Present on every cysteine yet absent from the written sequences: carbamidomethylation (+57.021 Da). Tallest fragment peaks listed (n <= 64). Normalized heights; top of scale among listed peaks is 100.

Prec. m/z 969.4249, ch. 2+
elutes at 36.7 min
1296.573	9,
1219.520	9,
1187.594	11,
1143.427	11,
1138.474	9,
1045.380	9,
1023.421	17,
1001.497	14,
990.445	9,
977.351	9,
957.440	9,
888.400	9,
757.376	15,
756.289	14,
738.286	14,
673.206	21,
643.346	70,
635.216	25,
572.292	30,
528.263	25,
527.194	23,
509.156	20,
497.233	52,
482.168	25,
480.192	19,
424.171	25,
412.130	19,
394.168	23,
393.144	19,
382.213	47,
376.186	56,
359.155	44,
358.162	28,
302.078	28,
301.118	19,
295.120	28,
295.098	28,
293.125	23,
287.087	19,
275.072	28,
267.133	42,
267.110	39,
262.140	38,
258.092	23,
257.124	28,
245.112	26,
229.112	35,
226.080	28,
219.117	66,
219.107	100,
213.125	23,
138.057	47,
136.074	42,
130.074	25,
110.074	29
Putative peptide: YMVENNWEDNPGINDK (confidence 90%)
Modifications: none | Monoisotopic mass: 1936.8261 Da | Precursor mass error: +4.7 ppm | Matched intensity: 36% | Bonds covered: 7 of 15 | Neutral mass: 1936.835 Da | Order not shown by the fragments: Y1-M2, E4-W7, E8-D9, P11-I13, D15-K16
Fragment assignments:
- Imm-Y, 136.074
- y2-NH3, 245.112
- y2, 262.140
- a2, 267.110
- b2, 295.120
- y3-H2O, 358.162
- y3-NH3, 359.155
- y3, 376.186
- int NPGI, 382.213
- b3, 394.168
- int PGIND, 497.233
- y5-H2O, 528.263
- y6, 643.346
- y7, 757.376
- y9, 1001.497

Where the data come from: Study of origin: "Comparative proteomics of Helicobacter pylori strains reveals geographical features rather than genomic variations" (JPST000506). Sample conditions: organism: Helicobacter pylori. Proteins were subjected to digestion with trypsin.